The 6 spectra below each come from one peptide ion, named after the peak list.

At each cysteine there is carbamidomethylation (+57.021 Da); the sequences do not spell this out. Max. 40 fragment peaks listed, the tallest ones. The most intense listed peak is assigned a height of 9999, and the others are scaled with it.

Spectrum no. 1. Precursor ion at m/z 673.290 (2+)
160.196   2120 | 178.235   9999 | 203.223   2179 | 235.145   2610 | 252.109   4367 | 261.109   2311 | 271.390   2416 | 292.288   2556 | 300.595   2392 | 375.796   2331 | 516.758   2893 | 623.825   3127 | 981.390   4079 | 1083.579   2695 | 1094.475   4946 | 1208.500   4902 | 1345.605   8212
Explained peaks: 981.390 [y(8)] | 1094.475 [y(9) +L] | 1208.500 [y(10) +N] | 252.109 [b(2) +HN]
Peptide call: HNLSCNEGMQR
Confidence: 0.90
Alternatives: none
Elemental formula: C51H84N20O19S2
Calculated monoisotopic mass: 1344.5663 Da
Organism: Trichoplusia ni

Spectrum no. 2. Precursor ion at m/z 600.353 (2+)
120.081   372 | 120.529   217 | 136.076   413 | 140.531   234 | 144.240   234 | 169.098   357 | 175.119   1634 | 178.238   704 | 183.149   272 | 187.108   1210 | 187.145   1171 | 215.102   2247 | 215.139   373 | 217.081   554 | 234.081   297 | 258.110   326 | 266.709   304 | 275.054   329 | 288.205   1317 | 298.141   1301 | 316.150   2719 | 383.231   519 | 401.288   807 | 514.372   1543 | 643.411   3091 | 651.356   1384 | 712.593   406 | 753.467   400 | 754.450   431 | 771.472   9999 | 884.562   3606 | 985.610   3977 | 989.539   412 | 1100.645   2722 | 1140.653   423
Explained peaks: 175.119 [y(1) +R] | 288.205 [y(2) +L] | 401.288 [y(3) +L] | 514.372 [y(4) +L] | 643.411 [y(5) +E] | 771.472 [y(6) +Q] | 884.562 [y(7) +L] | 985.610 [y(8) +T] | 1100.645 [y(9) +D] | 215.102 [b(2) +VD] | 316.150 [b(3) +T] | 753.467 [y(6)-H2O] | 754.450 [y(6)-NH3] | 298.141 [b(3)-H2O] | 187.108 [a(2)] | 187.145 [TL-CO internal] | 215.139 [TL internal] | 217.081 [DT internal] | 258.110 [QE internal]
Peptide call: VDTLQELLLR
Confidence: 0.99
Alternatives: none
Elemental formula: C53H94N14O17
Calculated monoisotopic mass: 1198.6921 Da
Organism: Trichoplusia ni

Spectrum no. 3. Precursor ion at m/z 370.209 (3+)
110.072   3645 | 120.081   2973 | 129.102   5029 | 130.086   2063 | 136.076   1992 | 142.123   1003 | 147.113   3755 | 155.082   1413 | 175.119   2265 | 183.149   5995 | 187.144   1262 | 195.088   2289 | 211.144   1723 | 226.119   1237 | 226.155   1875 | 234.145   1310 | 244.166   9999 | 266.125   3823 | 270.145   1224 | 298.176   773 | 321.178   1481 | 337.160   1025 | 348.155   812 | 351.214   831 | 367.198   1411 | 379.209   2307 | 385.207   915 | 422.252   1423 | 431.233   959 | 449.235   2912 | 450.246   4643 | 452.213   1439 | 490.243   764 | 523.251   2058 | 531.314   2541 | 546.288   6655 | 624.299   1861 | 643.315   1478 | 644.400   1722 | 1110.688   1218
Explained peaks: 147.113 [y(1) +K] | 234.145 [y(2) +S] | 321.178 [y(3) +S] | 449.235 [y(5) +GA] | 546.288 [y(6) +P] | 422.252 [y(9)²⁺ +LAL] | 195.088 [b(2) +GH] | 266.125 [b(3) +A] | 379.209 [b(4) +L] | 450.246 [b(5) +A] | 129.102 [y(1)-H2O] | 130.086 [y(1)-NH3] | 351.214 [a(4)] | 226.119 [PGA internal] | 110.072 [Imm-H]
Peptide call: GHALALPGASSK
Confidence: 0.99
Alternatives: none
Elemental formula: C48H81N15O15
Calculated monoisotopic mass: 1107.6037 Da

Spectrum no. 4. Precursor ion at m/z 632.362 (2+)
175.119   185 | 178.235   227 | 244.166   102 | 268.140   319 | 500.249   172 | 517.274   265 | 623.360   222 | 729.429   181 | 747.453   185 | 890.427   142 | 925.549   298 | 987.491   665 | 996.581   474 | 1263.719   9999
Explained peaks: 175.119 [y(1) +R] | 517.274 [y(5)] | 729.429 [y(7) +VL] | 925.549 [y(9) +PV] | 996.581 [y(10) +A] | 268.140 [b(2) +(pyro)-QR] | 747.453 [b(7)] | 500.249 [y(5)-NH3] | 623.360 [prec-H2O²⁺] | 1263.719 [prec]
Peptide call: (pyro)-QRAPVVLPSASR
Confidence: 0.90
Alternatives: none
Elemental formula: C55H94N18O16
Calculated monoisotopic mass: 1262.7095 Da

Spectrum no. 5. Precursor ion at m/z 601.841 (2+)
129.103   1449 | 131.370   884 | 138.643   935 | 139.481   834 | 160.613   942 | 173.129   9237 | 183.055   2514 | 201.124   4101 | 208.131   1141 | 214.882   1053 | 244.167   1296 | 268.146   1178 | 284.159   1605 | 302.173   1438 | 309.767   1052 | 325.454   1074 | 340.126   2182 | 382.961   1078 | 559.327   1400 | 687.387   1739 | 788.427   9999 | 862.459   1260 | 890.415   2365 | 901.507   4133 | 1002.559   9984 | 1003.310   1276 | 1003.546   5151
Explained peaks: 559.327 [y(5)] | 687.387 [y(6) +Q] | 788.427 [y(7) +T] | 901.507 [y(8) +L] | 1002.559 [y(9) +T] | 201.124 [b(2) +TV] | 302.173 [b(3) +T] | 284.159 [b(3)-H2O] | 173.129 [a(2)]
Peptide call: TVTLTQTSPVR
Confidence: 0.99
Alternatives: none
Elemental formula: C51H91N15O18
Calculated monoisotopic mass: 1201.6667 Da

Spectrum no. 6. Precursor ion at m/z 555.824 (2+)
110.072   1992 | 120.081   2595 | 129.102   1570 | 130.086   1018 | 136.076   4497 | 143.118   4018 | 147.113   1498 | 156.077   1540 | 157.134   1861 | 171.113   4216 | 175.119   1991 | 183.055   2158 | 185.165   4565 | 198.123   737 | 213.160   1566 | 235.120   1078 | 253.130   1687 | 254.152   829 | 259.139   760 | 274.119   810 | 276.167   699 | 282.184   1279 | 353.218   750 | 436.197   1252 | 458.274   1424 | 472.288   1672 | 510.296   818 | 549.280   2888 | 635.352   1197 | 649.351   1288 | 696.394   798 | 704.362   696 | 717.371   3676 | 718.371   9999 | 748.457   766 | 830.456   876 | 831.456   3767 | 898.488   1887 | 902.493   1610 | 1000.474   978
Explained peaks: 147.113 [y(1) +K] | 510.296 [y(4) +SYL] | 696.394 [y(6) +SV] | 898.488 [y(8) +TT] | 213.160 [b(2) +VL] | 129.102 [y(1)-H2O] | 130.086 [y(1)-NH3] | 185.165 [a(2)] | 136.076 [Imm-Y]
Peptide call: VLTTSVSYLK
Confidence: 0.90
Alternatives: none
Elemental formula: C51H87N11O16
Calculated monoisotopic mass: 1109.6332 Da

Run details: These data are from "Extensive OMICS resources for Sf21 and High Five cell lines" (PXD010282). Species in the dataset: Spodoptera frugiperda and Trichoplusia ni. Cleaved with trypsin. Where isotope peaks gave a fragment's charge, it was converted to its singly charged m/z.